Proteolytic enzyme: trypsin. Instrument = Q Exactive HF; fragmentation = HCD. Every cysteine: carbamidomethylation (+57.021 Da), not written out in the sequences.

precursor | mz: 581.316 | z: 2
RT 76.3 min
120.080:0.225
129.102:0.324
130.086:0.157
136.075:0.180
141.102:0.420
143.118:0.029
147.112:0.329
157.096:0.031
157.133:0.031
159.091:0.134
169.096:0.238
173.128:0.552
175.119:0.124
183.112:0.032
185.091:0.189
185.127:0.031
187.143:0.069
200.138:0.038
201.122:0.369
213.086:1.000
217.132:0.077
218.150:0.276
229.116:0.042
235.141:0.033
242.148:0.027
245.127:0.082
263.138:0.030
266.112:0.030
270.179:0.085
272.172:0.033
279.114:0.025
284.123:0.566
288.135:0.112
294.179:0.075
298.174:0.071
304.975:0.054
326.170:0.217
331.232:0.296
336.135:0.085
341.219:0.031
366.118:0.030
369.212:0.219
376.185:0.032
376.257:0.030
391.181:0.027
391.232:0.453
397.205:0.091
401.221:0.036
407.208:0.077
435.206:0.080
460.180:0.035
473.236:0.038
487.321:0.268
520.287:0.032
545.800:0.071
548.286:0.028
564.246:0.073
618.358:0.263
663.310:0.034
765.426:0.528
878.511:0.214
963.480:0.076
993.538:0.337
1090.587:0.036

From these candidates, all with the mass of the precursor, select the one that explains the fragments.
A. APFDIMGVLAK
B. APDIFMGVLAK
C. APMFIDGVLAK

B. Compare the matched b and y ions: 9 for A, 13 for B and 8 for C.

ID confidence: secure
Ions assigned:
- imm F, 120.080
- y1-H2O, 129.102
- y1-NH3, 130.086
- a2, 141.102
- y1, 147.112
- int. GV, 157.096
- int. LA-CO, 157.133
- b2, 169.096
- int. PD-CO, 185.091
- int. LA, 185.127
- y2-H2O, 200.138
- y2-NH3, 201.122
- int. PD, 213.086
- y2, 218.150
- int. DI, 229.116
- b3-H2O, 266.112
- int. GVL, 270.179
- int. FM, 279.114
- b3, 284.123
- int. MGV, 288.135
- int. PDI, 326.170
- y3, 331.232
- int. FMG, 336.135
- int. GVLA, 341.219
- a4, 369.212
- int. DIF, 376.185
- b4, 397.205
- int. MGVL, 401.221
- int. FMGV, 435.206
- int. PDIF, 473.236
- y5, 487.321
- y10(2+), 545.800
- y6, 618.358
- y7, 765.426
- y8, 878.511
- y9, 993.538
- y10, 1090.587